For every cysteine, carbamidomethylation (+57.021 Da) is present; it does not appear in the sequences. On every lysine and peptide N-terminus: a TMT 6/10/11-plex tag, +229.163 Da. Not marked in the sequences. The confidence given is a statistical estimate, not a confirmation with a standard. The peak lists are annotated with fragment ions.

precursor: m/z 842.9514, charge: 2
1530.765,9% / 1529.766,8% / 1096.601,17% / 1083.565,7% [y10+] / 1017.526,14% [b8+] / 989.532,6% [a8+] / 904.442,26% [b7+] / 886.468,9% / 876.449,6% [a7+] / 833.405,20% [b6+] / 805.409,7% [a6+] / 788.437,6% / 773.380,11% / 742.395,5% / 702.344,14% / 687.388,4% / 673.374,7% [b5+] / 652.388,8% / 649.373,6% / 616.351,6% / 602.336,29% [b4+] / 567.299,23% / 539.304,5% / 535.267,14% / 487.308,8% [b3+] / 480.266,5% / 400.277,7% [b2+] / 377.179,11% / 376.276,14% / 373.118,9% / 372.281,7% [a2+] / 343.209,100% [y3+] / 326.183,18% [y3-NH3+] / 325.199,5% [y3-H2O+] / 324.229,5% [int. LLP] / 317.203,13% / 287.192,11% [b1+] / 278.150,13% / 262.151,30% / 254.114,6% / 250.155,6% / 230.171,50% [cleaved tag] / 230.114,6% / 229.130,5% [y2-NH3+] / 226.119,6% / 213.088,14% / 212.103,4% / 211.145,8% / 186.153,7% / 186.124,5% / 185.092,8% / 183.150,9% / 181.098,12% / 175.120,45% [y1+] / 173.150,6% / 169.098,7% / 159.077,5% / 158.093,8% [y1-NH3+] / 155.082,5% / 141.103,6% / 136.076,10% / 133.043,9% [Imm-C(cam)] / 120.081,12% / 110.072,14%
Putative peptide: GLSN[+0.9840]ACALLPDPAR
Estimated confidence: 99%
Chemical formula: C69[13C]4H122N19[15N]O23S
Precursor error: +3.9 ppm
Bond coverage: 10 of 13
Protein match: Prosaposin (Psap, Q61207)
Residues whose order the peaks leave open: L9-D11, P12-A13

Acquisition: This one is from Mus musculus. Sample details: strain: C57BL/6J; material: pancreatic islets.